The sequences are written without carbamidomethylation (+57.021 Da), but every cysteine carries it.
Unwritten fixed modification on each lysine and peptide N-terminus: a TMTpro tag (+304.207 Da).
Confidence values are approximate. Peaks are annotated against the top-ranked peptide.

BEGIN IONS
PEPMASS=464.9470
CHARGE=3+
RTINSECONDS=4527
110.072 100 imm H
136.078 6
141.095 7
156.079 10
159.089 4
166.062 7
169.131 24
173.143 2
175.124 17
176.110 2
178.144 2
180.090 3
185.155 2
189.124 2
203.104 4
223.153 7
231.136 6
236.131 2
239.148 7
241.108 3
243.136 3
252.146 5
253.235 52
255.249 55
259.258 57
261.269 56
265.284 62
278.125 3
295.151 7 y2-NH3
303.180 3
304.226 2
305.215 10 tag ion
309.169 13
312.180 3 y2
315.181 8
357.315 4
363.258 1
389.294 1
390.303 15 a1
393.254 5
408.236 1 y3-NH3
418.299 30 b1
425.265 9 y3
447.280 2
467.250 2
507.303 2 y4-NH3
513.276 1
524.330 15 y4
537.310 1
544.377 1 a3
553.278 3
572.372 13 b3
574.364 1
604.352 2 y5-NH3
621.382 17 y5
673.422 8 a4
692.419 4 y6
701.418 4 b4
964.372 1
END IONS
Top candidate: LPGEAPVIHR [99%]
Theoretical neutral mass: 1391.8210 Da
Explained intensity: 34%
Bonds covered: 7 of 9
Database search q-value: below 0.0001
Precursor neutral mass: 1391.819 Da
Order not fixed by the main ion series: P2-G3, H9-R10

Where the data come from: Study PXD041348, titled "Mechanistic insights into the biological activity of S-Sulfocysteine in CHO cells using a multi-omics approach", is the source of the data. The sample is from Cricetulus griseus. Sample details: run type: fraction series; strain: CHO-K1 GS; material: cells; extract: tryptic peptides, high pH reversed-phase fraction; fraction: fraction 3. Peptides were generated by digestion with trypsin. Instrument used: timsTOF Pro.